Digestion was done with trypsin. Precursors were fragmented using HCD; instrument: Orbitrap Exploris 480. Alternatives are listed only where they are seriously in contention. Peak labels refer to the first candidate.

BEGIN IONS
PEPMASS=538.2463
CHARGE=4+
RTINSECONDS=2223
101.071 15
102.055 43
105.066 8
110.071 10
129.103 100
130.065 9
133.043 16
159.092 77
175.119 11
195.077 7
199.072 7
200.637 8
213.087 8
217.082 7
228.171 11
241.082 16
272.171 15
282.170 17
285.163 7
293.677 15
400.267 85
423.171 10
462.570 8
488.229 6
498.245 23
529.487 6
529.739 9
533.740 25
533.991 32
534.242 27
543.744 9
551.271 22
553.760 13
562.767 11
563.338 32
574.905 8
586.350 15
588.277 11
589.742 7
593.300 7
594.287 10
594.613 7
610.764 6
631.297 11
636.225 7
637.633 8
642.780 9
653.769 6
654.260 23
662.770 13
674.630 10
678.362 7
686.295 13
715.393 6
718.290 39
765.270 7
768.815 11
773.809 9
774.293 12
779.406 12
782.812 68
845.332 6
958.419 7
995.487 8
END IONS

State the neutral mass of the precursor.
In daltons, 2148.956, from (m/z − 1.00728) × 4.

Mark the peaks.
[(400.27, "y3+"), (200.64, "y3++"), (586.35, "y4+"), (293.68, "y4++"), (715.39, "y5+"), (551.27, "y8++"), (462.57, "y10+++"), (594.29, "y13+++"), (241.08, "b2+"), (636.23, "b5+"), (765.27, "b6+"), (589.74, "b9++"), (654.26, "b10++"), (718.29, "b11++"), (782.81, "b12++"), (129.10, "y1-H2O+"), (285.16, "y4-NH3++"), (773.81, "b12-H2O++"), (774.29, "b12-NH3++"), (213.09, "a2+"), (533.74, "prec-H2O++++"), (533.99, "prec-NH3++++"), (101.07, "immonium Q"), (102.06, "immonium E"), (110.07, "immonium H"), (159.09, "immonium W"), (534.24, "prec-NH3++++ isotope")]

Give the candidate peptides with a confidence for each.
[Gln->pyro-Glu]-QEEEHEQREEQEWPRK, secure

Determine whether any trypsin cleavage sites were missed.
2 in total, after R8 and R15.

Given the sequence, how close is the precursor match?
The error is +4.7 ppm relative to the theoretical m/z of 538.2438.

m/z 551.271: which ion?
m/z 551.271 is labelled y8++, which refers to the last 8 residues (EEQEWPRK), charge 2+.